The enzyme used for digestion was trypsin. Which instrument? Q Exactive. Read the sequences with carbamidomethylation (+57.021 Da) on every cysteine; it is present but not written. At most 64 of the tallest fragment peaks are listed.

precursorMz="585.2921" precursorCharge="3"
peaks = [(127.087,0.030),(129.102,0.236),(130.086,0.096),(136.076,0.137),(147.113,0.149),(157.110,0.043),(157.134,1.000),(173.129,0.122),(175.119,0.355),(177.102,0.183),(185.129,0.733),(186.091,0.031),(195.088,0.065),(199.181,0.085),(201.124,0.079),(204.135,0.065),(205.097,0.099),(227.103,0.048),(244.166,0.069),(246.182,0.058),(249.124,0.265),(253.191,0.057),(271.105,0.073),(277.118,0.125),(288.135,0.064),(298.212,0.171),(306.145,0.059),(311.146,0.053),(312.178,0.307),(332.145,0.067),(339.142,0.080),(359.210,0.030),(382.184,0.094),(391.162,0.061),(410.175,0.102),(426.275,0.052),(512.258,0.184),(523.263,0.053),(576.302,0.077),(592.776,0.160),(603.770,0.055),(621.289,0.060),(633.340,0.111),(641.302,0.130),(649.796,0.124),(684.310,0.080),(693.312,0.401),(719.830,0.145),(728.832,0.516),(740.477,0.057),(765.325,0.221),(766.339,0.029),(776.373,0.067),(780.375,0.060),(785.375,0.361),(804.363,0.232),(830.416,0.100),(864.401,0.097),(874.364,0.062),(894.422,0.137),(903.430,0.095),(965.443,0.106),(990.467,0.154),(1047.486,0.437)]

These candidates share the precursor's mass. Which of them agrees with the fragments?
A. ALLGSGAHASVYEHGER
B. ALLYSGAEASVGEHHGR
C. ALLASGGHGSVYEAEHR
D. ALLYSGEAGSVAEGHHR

C
How many b and y ions match? 7 for A, 5 for B, 16 for C and 6 for D.

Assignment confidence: 99%
Fragment matches: {"a2": 157.134, "b2": 185.129, "y14++": 728.832, "y9": 1047.486, "y13++": 693.312, "y15++": 785.375, "y1": 175.119, "y2": 312.178, "y6": 804.363, "y4": 512.258, "b3": 298.212, "y10++": 592.776, "y8": 990.467, "y14-H2O++": 719.830, "Imm-Y": 136.076, "y5": 641.302, "y12++": 649.796, "y7": 903.430, "y13-H2O++": 684.310, "internal-SGGH": 339.142, "y15-H2O++": 776.373, "internal-GH": 195.088, "y11++": 621.289, "y1-H2O": 157.110}